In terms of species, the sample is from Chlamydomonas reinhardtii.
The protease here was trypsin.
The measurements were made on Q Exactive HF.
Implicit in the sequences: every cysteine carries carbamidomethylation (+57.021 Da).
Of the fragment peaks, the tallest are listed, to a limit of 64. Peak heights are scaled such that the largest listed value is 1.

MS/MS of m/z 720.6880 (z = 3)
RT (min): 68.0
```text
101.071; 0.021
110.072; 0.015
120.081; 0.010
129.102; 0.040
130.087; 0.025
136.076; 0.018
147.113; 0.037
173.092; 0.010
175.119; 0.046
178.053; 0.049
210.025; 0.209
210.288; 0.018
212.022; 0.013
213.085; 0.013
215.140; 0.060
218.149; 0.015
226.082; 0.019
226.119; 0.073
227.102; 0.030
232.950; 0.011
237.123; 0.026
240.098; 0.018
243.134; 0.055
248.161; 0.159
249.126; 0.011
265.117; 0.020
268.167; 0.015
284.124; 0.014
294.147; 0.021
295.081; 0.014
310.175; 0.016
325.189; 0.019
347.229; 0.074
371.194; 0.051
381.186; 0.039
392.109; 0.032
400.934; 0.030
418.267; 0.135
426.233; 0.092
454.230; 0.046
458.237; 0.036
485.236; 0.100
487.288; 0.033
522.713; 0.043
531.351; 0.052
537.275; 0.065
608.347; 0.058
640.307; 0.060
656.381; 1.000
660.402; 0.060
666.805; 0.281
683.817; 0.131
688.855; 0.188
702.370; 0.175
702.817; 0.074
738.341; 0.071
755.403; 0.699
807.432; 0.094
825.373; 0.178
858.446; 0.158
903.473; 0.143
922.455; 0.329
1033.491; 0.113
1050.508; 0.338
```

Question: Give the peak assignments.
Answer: y1 (147.11), y2 (248.16), y3 (347.23), y4 (418.27), y5 (531.35), y7 (807.43), y8 (922.46), y9 (1050.51), b2 (243.13), b3 (371.19), b4 (485.24), b8 (825.37), y1-H2O (129.10), y1-NH3 (130.09), y9-NH3 (1033.49), a2 (215.14), internal PEG (284.12), internal PEGGL (454.23), Imm-Q (101.07)

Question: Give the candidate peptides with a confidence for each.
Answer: IEQNPEGGLTAQDM[Oxidation]EIAVTK
Match confidence: very strong, 99%
Other candidates: nothing close

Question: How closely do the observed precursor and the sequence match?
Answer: Against the calculated m/z of 720.6878, the error is +0.3 ppm.

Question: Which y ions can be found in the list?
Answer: y1, y2, y3, y4, y5, y7, y8 and y9.

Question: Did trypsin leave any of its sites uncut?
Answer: Missed sites: 0.